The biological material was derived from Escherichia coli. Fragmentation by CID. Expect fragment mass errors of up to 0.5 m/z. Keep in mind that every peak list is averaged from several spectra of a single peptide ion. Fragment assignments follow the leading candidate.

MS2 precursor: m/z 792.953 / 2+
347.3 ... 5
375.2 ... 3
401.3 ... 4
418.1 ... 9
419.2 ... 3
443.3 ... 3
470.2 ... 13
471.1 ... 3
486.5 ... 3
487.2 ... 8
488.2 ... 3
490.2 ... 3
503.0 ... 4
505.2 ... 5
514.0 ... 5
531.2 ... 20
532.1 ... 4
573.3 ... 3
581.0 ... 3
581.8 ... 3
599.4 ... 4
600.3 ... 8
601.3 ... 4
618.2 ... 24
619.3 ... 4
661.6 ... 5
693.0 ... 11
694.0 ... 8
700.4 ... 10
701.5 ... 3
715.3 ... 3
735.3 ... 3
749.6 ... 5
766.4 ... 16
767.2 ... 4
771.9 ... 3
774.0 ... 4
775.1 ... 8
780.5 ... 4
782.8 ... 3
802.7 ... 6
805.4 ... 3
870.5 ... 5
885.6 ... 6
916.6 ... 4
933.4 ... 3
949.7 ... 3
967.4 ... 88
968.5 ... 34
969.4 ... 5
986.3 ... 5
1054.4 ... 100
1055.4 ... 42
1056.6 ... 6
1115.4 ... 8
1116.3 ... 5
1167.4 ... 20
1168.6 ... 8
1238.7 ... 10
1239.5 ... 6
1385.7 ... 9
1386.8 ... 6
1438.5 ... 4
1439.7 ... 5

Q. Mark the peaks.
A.
470.2,y4
599.4,y5 +E
700.4,y6 +T
870.5,y8 +GL
967.4,y9 +P
1054.4,y10 +S
1167.4,y11 +I
1238.7,y12 +A
1385.7,y13 +F
418.1,b4
531.2,b5 +I
618.2,b6 +S
715.3,b7 +P
986.3,b10 +GLT
1115.4,b11 +E
1438.5,b14 +PLL
600.3,b6-H2O
419.2,b4 isotope
471.1,y4 isotope
532.1,b5 isotope
619.3,b6 isotope
701.5,y6 isotope
968.5,y9 isotope
1055.4,y10 isotope
1116.3,b11 isotope
1168.6,y11 isotope
1239.5,y12 isotope
1386.8,y13 isotope

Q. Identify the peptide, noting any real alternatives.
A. AQFAISPGLTEPLLK
Match probability: 99%

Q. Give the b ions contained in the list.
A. b4, b5, b6, b7, b10, b11 and b14.

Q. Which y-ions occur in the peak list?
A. y4, y5, y6, y8, y9, y10, y11, y12 and y13.

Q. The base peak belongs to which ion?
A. That peak, m/z 1054.4, is y10: the last 10 residues (SPGLTEPLLK), charge 1+.

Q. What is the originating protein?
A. KHG/KDPG aldolase (eda, P0A955), residues 88 to 102.